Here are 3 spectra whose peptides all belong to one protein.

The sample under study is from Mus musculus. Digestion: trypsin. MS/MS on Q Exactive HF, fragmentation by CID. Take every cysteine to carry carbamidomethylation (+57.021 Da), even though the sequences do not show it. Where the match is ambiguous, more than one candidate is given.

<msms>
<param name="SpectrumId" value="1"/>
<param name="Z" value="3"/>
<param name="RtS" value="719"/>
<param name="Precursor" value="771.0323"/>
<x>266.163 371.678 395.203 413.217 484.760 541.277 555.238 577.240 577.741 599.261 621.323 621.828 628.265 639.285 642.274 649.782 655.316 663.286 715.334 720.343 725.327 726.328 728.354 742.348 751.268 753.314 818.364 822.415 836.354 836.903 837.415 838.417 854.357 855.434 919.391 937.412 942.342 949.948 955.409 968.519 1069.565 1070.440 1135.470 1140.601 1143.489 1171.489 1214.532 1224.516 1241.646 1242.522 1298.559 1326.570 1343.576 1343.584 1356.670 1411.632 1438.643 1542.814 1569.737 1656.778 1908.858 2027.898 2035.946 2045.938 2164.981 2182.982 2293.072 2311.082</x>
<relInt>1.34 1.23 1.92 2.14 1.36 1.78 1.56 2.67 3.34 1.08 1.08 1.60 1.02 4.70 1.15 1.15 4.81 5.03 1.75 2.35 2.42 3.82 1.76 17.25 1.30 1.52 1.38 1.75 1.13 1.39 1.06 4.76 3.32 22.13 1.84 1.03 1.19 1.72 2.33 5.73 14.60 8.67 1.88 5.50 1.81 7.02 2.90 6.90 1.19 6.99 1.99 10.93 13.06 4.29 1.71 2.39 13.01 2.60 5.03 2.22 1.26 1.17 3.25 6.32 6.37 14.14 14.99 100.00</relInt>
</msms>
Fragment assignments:
* 266.163 = b2
* 371.678 = y6++
* 395.203 = b3
* 413.217 = y3
* 484.760 = y8++
* 541.277 = y4
* 577.240 = b11-H2O++
* 577.741 = b11-NH3++
* 621.323 = y11++
* 621.828 = y11++ M+1
* 639.285 = b5
* 655.316 = y5
* 663.286 = b13-H2O++
* 725.327 = y6-NH3
* 742.348 = y6
* 753.314 = b7
* 836.354 = b8-H2O
* 836.903 = y16++
* 837.415 = y7-H2O
* 838.417 = y7-NH3
* 854.357 = b8
* 855.434 = y7
* 937.412 = b9-H2O
* 949.948 = b18++
* 955.409 = b9
* 968.519 = y8
* 1069.565 = y9
* 1070.440 = b10
* 1140.601 = y10
* 1143.489 = a11
* 1171.489 = b11
* 1214.532 = a12
* 1224.516 = b12-H2O
* 1241.646 = y11
* 1242.522 = b12
* 1326.570 = b13-NH3
* 1343.576 = b13
* 1356.670 = y12
* 1438.643 = b14-H2O
* 1569.737 = b15
* 1656.778 = b16
* 2027.898 = y19-H2O
* 2035.946 = b19
* 2045.938 = y19
* 2164.981 = b20
* 2182.982 = y20
* 2311.082 = p
Proposed peptide: KHEEDGGTTDTATILSNQHEK [0.99]

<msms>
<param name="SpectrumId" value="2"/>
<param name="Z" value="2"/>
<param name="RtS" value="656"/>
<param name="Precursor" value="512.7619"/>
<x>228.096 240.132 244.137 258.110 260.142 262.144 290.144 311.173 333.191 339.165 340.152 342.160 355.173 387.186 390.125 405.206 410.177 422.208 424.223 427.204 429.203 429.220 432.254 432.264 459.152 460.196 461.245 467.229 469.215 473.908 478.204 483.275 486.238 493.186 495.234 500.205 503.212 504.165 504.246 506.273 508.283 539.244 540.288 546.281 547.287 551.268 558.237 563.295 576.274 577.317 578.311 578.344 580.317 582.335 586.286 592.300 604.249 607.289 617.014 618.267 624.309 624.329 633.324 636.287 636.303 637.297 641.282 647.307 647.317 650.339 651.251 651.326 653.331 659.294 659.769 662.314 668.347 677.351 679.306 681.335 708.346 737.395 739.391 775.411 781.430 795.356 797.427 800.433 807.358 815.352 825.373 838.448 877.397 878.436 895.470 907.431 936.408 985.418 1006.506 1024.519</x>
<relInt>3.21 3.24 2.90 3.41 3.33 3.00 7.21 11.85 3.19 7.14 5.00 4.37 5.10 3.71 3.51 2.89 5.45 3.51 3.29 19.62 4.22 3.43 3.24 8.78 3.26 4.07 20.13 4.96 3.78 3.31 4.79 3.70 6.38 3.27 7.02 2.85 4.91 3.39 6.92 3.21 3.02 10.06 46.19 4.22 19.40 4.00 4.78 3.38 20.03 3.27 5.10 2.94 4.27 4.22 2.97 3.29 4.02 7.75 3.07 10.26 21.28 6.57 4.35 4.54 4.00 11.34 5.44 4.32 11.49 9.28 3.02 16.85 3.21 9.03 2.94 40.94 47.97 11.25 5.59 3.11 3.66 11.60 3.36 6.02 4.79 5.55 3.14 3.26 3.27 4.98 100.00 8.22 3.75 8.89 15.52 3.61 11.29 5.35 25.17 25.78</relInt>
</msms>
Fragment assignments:
* 290.144 = y2
* 339.165 = b4-H2O
* 410.177 = y3-NH3
* 427.204 = y3
* 504.246 = p-NH3++
* 540.288 = y4
* 650.339 = y5-H2O
* 651.326 = y5-NH3
* 668.347 = y5
* 781.430 = y6
* 838.448 = y7
* 895.470 = y8
* 1024.519 = p
Proposed peptide: EGGLQIHDR [0.99]

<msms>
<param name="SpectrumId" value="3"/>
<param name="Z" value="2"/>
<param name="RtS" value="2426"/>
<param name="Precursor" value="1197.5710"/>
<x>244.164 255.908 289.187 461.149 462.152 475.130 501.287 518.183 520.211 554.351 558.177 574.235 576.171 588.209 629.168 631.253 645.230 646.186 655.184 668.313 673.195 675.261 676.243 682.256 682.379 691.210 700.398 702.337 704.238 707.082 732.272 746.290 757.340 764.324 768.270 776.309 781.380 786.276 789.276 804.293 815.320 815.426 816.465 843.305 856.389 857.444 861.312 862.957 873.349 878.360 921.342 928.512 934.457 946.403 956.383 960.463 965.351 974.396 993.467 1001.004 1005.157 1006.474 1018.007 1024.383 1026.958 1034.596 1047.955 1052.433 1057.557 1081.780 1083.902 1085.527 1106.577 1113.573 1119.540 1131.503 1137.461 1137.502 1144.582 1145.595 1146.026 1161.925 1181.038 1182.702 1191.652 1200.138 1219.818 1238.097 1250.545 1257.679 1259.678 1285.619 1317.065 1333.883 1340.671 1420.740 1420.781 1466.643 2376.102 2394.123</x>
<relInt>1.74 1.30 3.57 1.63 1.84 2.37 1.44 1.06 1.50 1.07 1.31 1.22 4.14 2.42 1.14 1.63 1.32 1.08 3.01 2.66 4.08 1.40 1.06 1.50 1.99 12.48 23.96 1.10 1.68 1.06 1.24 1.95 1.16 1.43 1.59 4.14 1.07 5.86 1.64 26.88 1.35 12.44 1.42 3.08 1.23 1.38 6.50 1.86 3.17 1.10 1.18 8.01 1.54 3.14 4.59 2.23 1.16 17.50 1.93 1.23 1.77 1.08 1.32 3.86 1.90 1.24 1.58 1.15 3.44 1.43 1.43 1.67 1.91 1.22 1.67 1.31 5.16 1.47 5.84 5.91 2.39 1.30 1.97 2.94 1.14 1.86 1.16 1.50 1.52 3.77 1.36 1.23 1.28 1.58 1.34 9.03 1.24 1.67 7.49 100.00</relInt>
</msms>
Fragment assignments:
* 289.187 = y3
* 461.149 = b4
* 475.130 = int. DDED
* 558.177 = b5-H2O
* 576.171 = b5
* 673.195 = b6-H2O
* 682.379 = y7-H2O
* 691.210 = b6
* 700.398 = y7
* 786.276 = b7-H2O
* 804.293 = b7
* 815.426 = y8
* 843.305 = b8-H2O
* 861.312 = b8
* 928.512 = y9
* 946.403 = a9
* 956.383 = b9-H2O
* 974.396 = b9
* 1057.557 = y10
* 1137.461 = b10
* 1144.582 = y11
* 1145.595 = y11 M+1
* 1250.545 = b11
* 1257.679 = y12
* 1420.740 = y13
* 1466.643 = b13
* 2394.123 = p
Proposed peptide: TDDEDDIGIYISEIDPNSIAAK [0.99]

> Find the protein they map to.
E3 ubiquitin-protein ligase PDZRN3 (Pdzrn3, Q69ZS0).

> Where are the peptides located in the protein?
EGGLQIHDR (295-303), TDDEDDIGIYISEIDPNSIAAK (439-460), KHEEDGGTTDTATILSNQHEK (547-567).

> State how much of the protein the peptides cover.
The protein has 1063 residues and they cover 52 of them (5%).